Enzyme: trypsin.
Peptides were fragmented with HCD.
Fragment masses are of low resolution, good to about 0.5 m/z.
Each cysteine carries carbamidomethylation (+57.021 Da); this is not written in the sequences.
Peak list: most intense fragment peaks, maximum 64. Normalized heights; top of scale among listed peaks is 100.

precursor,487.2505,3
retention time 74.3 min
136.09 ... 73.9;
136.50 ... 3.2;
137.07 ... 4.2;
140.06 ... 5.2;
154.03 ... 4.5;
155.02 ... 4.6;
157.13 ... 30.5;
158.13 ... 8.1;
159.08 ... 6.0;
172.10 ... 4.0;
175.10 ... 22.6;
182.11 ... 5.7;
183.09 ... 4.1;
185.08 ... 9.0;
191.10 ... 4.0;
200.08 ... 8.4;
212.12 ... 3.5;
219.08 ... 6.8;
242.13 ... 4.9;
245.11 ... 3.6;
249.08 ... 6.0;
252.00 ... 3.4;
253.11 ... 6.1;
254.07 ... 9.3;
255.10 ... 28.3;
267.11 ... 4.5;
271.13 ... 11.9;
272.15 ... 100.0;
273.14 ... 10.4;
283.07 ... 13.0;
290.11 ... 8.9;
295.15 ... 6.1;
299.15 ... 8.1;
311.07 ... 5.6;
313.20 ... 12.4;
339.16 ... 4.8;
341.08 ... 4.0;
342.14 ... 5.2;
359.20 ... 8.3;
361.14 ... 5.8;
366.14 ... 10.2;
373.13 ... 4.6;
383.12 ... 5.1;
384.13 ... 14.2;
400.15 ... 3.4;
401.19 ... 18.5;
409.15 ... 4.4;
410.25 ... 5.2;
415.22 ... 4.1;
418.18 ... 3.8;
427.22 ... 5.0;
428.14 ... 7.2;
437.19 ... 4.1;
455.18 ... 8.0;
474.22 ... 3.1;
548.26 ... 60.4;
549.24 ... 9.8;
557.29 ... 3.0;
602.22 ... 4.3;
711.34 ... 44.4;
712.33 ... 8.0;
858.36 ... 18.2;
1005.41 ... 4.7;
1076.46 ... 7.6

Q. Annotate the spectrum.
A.
y(2) 272.15
immonium Y 136.09
y(4) 548.26
y(5) 711.34
a(2) or y(1)-H2O 157.13
y(2)-NH3 255.10
y(1) 175.10
y(3) 401.19
y(6) 858.36
b(4) or y(3)-NH3 384.13
b(3) 313.20
b(7)-H2O^2 or b(4)-H2O 366.14
y(4) M+1 549.24
y(2)-H2O 254.07
b(2) 185.08
b(5) 455.18
y(5) M+1 712.33
y(8) 1076.46
b(3)-H2O 295.15
a(5) 427.22
y(7) 1005.41
b(6) 602.22
b(5)-H2O 437.19

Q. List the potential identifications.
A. AIQAAFFYFEPR
P(correct): 99%